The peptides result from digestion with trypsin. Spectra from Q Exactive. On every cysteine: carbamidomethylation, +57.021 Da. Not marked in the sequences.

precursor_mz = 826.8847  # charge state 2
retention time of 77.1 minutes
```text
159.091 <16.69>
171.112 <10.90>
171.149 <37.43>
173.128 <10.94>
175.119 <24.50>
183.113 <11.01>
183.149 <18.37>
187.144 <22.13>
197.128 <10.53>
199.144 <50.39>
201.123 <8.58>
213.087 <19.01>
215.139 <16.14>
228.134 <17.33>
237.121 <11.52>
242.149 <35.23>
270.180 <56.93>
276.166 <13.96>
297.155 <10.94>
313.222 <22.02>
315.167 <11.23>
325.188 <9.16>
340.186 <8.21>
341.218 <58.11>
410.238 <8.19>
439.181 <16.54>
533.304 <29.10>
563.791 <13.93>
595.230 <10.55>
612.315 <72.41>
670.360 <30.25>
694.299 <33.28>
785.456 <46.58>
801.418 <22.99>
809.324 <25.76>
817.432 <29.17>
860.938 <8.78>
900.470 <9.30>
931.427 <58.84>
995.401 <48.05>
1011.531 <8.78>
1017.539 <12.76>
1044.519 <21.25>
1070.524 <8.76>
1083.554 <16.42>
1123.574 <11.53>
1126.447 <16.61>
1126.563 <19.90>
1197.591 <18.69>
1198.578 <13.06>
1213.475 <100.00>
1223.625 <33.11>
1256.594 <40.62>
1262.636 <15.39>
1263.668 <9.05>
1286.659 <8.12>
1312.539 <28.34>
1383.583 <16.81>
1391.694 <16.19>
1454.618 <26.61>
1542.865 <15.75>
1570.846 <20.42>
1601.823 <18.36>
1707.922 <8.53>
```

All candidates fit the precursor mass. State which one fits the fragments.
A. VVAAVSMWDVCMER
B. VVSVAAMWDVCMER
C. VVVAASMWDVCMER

Answer: A
Matched b and y ions by option: 13 for A, 8 for B and 9 for C.

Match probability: 0.99
Peak assignments: {"y9": 1213.475, "b4": 341.218, "b3": 270.180, "b2": 199.144, "y7": 995.401, "a2": 171.149, "internal VAA": 242.149, "y5": 694.299, "y10": 1312.539, "y12": 1454.618, "y6": 809.324, "y1": 175.119, "a4": 313.222, "y11": 1383.583, "immonium W": 159.091, "y8": 1126.447, "y4": 595.230}